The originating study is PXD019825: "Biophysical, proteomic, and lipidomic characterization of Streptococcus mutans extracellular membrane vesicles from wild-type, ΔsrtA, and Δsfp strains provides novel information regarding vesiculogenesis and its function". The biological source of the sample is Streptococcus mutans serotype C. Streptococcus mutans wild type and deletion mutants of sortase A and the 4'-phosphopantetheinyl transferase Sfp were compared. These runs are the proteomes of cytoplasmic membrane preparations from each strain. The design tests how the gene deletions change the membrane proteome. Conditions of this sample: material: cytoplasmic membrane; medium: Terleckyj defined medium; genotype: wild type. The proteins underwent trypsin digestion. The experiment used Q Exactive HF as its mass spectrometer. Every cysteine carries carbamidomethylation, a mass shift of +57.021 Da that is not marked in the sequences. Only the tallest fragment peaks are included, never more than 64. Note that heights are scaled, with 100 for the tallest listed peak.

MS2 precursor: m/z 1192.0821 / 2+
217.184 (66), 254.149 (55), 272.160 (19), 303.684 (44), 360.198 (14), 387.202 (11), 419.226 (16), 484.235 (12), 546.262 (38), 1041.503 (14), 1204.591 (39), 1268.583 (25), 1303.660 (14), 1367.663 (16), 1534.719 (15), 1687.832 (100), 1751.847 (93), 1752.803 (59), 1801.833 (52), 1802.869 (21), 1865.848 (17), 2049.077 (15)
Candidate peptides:
* GTIFVNPGTEVYEGM[+15.9949]IIGENAR [90%]
PTMs: oxidation on M15 | Calculated monoisotopic mass: 2382.1526 Da | Intensity explained: 61% | Bonds covered: 8 of 21 | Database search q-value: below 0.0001 | Protein's organism: Streptococcus mutans | Residues the ladder does not order: G1-I3, P7-E10, Y12-I17, G18-E19, N20-R22
Fragment annotation:
1687.832  y16-CH4SO
1751.847  y16
254.149  b3-H2O
1204.591  y11-CH4SO
546.262  y5
1268.583  y11
272.160  b3
1865.848  y17
419.226  b4
1367.663  y12
360.198  y3
1303.660  y12-CH4SO
484.235  internal-PGTEV